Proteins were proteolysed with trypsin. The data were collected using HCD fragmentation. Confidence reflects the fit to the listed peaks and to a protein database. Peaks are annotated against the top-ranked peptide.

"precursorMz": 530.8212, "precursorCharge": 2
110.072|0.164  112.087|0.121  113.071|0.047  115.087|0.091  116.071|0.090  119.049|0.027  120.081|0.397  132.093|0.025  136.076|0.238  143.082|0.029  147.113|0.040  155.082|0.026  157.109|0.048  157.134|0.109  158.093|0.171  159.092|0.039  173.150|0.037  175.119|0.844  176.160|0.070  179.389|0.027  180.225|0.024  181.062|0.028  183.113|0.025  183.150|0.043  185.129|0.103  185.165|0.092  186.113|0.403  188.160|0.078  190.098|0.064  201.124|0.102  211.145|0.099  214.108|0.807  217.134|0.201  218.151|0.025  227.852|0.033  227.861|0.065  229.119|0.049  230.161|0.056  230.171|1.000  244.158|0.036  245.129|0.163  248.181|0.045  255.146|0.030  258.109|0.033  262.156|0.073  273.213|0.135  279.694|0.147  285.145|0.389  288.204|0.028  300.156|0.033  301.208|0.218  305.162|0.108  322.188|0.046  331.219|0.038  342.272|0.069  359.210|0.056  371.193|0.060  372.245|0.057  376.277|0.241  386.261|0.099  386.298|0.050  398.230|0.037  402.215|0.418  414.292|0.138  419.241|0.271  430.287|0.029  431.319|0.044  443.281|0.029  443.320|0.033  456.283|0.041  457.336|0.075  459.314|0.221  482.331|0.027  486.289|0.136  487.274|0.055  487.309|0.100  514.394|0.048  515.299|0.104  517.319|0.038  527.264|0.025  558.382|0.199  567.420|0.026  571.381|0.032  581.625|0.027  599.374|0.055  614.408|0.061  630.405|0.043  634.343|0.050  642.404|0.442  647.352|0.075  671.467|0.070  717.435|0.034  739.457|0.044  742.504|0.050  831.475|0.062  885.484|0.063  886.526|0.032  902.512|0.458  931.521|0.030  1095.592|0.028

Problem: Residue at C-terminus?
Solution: That is arginine (R).

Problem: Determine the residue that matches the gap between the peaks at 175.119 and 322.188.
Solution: The peaks are 147.069 apart, matching phenylalanine (F) with residue mass 147.068.

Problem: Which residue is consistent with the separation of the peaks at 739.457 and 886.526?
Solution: Delta = 147.069; match: phenylalanine (F) (residue mass 147.068).

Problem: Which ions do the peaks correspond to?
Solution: 112.087 is imm R-17, 120.081 is imm F, 157.109 is y_1-18, 158.093 is y_1-17, 175.119 is y_1, 230.171 is whole tag, 273.213 is a_1, 301.208 is b_1, 305.162 is y_2-17, 322.188 is y_2, 386.298 is a_2, 402.215 is y_3-17, 414.292 is b_2, 419.241 is y_3, 515.299 is y_4-17, 614.408 is a_4, 642.404 is b_4, 647.352 is y_5, 739.457 is b_5, 886.526 is b_6

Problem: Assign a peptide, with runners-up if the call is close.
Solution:
1. [TMT6plex]-ALDIPFR [fairly high]

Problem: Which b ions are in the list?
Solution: b1, b2, b4, b5 and b6.

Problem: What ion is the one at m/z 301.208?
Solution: The ion b_1 gives the peak at m/z 301.208; it corresponds to the first residue (A), charge 1+.